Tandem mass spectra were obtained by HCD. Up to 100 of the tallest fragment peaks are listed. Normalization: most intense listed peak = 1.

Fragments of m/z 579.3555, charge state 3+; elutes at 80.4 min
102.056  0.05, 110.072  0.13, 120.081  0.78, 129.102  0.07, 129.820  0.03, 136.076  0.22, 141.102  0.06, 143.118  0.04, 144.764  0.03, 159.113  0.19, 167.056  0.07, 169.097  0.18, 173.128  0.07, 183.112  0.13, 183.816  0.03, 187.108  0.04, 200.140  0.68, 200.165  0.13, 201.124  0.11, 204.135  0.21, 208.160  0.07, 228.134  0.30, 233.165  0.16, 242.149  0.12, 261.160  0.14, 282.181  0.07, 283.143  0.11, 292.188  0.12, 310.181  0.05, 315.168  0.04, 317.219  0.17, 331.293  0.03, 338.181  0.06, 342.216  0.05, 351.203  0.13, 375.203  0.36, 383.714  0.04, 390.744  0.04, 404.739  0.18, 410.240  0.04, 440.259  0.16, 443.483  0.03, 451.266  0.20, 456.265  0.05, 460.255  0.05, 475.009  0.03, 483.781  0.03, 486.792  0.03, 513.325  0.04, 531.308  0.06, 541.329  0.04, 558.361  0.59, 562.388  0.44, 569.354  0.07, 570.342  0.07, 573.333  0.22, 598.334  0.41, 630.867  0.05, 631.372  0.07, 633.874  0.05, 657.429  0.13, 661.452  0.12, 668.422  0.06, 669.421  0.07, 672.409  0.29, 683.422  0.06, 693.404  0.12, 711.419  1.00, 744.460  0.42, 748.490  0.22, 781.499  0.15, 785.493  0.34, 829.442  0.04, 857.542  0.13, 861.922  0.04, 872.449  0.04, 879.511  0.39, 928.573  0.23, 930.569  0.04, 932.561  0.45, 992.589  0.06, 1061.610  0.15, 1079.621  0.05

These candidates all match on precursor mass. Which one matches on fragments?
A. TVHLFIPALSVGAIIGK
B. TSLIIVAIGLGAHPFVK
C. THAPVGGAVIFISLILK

Selected: A, TVHLFIPALSVGAIIGK. Ion types: b and y; matched: 19 for A, 1 for B and 0 for C.

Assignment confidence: secure, 99%
Peaks accounted for:
110.072 → immonium H
120.081 → immonium F
129.102 → y1-H2O
141.102 → int. PA-CO
159.113 → y3²⁺
169.097 → int. PA
173.128 → a2
183.112 → b2-H2O
187.108 → y2-NH3
201.124 → b2
204.135 → y2
228.134 → int. VGA
233.165 → int. LF-CO
242.149 → int. GAI
261.160 → int. LF
282.181 → int. IPA
315.168 → int. SVGA
317.219 → y3
338.181 → b3
404.739 → b7²⁺
440.259 → b8²⁺
451.266 → b4
513.325 → y11²⁺
531.308 → b10-H2O²⁺
541.329 → y6-NH3
558.361 → y6
570.342 → a5
598.334 → b5
657.429 → y7
683.422 → a6
693.404 → b6-H2O
711.419 → b6
744.460 → y8
857.542 → y9
879.511 → b8
928.573 → y10
992.589 → b9
1061.610 → b10-H2O
1079.621 → b10